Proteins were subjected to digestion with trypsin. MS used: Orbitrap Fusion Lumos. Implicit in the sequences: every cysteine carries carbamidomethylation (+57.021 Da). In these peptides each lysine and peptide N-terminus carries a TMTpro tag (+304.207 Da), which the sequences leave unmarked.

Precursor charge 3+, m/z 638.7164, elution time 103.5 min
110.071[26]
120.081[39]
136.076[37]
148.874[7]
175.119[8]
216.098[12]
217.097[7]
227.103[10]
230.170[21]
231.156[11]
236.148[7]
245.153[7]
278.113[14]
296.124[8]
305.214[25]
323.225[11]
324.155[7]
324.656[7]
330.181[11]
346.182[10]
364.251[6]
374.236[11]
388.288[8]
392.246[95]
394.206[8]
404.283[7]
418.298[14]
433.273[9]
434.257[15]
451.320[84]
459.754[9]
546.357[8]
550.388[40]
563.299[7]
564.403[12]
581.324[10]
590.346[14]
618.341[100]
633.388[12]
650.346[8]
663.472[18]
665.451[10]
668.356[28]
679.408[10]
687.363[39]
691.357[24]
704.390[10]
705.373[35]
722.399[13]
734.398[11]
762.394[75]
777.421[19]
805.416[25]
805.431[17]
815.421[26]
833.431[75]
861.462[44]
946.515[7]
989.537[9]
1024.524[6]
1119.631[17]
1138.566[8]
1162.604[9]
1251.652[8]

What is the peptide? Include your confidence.
  EEQAVYNLLVK (confidence 90%)

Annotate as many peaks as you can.
451.32 -> y1; 762.39 -> b4; 861.46 -> b5; 550.39 -> y2; 136.08 -> imm. Y; 305.21 -> intact tag; 691.36 -> b3; 663.47 -> y3; 434.26 -> b1; 734.40 -> a4; 1138.57 -> b7; 1251.65 -> b8; 563.30 -> b2; 1024.52 -> b6

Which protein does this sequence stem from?
FAT atypical cadherin 1 (Fat1, A0A1L1SQU7), residues 3113 to 3123.

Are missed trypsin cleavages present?
No site was missed.

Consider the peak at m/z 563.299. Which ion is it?
The peak at m/z 563.299 is the ion b2, which here means the first 2 residues (EE), charge 1+.

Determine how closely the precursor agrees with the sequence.
Computed m/z 638.7112, giving +8.1 ppm error.